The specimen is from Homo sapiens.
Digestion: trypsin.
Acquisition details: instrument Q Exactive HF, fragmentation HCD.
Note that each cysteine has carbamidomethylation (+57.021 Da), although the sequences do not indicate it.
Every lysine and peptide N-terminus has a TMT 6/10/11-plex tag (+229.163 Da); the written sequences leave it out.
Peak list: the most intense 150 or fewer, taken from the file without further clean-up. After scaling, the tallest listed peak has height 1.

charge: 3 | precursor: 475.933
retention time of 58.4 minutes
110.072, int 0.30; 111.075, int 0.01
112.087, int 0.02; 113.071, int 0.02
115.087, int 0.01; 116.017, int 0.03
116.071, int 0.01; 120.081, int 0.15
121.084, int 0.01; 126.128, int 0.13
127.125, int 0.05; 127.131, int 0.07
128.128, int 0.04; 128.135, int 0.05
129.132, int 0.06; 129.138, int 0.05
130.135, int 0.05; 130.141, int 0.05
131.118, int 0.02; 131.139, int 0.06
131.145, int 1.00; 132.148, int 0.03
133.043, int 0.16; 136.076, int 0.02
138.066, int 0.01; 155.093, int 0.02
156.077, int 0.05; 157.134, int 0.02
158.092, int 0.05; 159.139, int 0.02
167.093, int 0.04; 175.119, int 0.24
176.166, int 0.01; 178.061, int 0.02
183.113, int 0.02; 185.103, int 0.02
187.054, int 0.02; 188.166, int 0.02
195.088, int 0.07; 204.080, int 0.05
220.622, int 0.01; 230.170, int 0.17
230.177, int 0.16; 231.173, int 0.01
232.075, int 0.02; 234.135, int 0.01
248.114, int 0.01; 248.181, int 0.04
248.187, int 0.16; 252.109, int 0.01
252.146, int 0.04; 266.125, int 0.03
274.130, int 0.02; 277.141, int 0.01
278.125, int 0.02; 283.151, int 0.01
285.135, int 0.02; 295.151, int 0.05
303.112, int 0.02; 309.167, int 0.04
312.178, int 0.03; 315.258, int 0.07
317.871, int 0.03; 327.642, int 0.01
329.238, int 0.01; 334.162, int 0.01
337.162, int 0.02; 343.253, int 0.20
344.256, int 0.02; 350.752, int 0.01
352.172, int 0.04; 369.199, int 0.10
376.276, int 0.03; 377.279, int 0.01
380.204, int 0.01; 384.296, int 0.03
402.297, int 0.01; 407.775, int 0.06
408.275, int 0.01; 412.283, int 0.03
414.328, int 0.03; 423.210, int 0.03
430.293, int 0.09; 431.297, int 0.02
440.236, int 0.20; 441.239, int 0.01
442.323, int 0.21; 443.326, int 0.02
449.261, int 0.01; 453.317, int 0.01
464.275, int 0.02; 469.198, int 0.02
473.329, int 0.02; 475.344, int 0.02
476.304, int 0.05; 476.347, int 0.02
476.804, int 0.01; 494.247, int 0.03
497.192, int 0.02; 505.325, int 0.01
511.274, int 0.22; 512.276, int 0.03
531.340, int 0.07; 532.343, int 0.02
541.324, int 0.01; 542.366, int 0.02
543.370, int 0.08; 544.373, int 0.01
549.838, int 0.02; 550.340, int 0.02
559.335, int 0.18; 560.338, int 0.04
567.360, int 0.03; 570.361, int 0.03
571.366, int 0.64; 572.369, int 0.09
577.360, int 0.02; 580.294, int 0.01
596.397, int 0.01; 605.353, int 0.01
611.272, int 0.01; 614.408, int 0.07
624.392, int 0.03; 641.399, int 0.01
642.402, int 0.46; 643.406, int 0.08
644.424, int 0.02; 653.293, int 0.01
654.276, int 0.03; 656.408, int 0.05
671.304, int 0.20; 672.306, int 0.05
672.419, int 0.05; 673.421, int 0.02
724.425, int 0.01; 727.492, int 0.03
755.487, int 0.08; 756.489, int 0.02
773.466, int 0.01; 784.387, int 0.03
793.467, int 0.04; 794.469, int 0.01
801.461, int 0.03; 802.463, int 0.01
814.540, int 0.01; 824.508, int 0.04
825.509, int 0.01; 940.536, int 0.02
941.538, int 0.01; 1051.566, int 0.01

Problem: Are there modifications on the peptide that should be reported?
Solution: No reportable modification.

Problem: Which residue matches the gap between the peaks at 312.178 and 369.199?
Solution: Observed difference: 57.021. Matching residue: glycine (G). Residue mass: 57.021.

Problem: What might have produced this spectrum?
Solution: LVEALCAAGHR, probability 99%

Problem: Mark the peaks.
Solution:
110.072	imm(H)
111.075	imm(H) 13C
112.087	imm(R-17)
126.128	reporter ion
127.125	reporter ion
127.131	reporter ion
128.128	reporter ion
128.135	reporter ion
129.132	reporter ion
129.138	reporter ion
130.135	reporter ion
130.141	reporter ion
131.139	reporter ion
131.145	reporter ion
132.148	reporter ion 13C
133.043	imm(C(cam))
158.092	y1-17
167.093	int GH-28
175.119	y1
185.103	y3^2
195.088	int GH
204.080	int CA-28
220.622	y4^2
230.170	intact tag
231.173	intact tag 13C
232.075	int CA
266.125	int AGH
295.151	y2-17
303.112	int CAA
312.178	y2
315.258	a1
327.642	y6-17^2
337.162	int AAGH
343.253	b1
344.256	b1 13C
352.172	y3-17
369.199	y3
414.328	a2
423.210	y4-17
440.236	y4
441.239	y4 13C
442.323	b2
443.326	b2 13C
494.247	y5-17
511.274	y5
512.276	y5 13C
543.370	a3
544.373	a3 13C
571.366	b3
572.369	b3 13C
614.408	a4
624.392	b4-18
642.402	b4
643.406	b4 13C
654.276	y6-17
671.304	y6
672.306	y6 13C
727.492	a5
755.487	b5
756.489	b5 13C
784.387	y7